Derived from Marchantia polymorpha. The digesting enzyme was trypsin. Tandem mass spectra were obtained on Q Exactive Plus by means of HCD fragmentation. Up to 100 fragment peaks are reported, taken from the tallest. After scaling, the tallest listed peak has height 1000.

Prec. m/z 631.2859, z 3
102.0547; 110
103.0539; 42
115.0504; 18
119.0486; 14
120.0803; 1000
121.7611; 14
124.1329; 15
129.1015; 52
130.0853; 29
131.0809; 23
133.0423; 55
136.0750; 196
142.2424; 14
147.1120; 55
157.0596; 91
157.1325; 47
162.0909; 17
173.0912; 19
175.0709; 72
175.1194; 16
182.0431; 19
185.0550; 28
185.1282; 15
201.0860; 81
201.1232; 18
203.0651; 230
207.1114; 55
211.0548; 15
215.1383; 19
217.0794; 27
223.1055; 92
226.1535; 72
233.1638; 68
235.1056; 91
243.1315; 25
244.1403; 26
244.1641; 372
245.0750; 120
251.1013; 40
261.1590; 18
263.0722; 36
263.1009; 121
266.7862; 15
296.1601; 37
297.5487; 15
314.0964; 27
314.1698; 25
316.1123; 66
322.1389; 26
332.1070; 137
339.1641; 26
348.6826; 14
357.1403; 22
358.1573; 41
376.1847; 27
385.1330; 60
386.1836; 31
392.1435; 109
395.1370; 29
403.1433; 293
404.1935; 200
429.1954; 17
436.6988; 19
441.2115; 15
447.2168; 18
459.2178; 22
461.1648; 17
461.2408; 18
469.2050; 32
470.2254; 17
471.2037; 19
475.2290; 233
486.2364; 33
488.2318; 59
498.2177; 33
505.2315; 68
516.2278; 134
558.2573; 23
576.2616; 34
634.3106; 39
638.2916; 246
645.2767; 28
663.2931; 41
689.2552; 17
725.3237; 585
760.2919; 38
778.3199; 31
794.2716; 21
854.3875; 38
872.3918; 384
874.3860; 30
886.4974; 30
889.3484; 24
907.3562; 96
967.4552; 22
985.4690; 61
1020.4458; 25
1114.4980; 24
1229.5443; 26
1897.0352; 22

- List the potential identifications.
    SDEAIFDELFSYAC[Carbamidomethyl]PK: 99%

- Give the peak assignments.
  imm E = 102.05, imm F = 120.08, y1-18 = 129.10, y1-17 = 130.09, imm C(cam) = 133.04, imm Y = 136.08, y1 = 147.11, internal AI-28 = 157.13, internal EA-28 = 173.09, a2 = 175.07, b2-18 = 185.06, internal AI = 185.13, internal EA = 201.09, b2 = 203.07, internal FS-28 = 207.11, internal EL-28 = 215.14, internal DE-28 = 217.08, internal SY-28 = 223.11, y2-18 = 226.15, internal IF-28 = 233.16, internal FS = 235.11, internal EL = 243.13, y2 = 244.16, internal DE = 245.08, internal SY = 251.10, internal IF = 261.16, internal FD = 263.10, internal EAI-18 = 296.16, b3-18 = 314.10, internal EAI = 314.17, internal DEA = 316.11, internal SYA = 322.14, b3 = 332.11, internal DEL = 358.16, internal IFD = 376.18, b4-18 = 385.13, y3-18 = 386.18, internal FDE = 392.14, internal YAC[Carbamidomethyl] = 395.14, b4 = 403.14, y3 = 404.19, internal DEAI = 429.20, y7^2 = 436.70, internal FSYA = 469.21, y4 = 475.23, a5 = 488.23, b5-18 = 498.22, b5 = 516.23, y5 = 638.29, b6 = 663.29, y6 = 725.32, b7 = 778.32, y7-18 = 854.39, y7 = 872.39, b8-18 = 889.35, b8 = 907.36, y8-18 = 967.46, y8 = 985.47, b9 = 1020.45, y10 = 1229.54

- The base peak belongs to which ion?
  You are looking at imm F at m/z 120.0803, which corresponds to the immonium ion of phenylalanine.

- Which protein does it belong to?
  Eukaryotic translation initiation factor 3 subunit L (AXG93_246s1010, A0A176WAH9), residues 427 to 442; the same sequence is also encoded elsewhere (other genes: 1).

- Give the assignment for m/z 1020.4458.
  For m/z 1020.4458, the assignment is b9: the first 9 residues (SDEAIFDEL), charge 1+.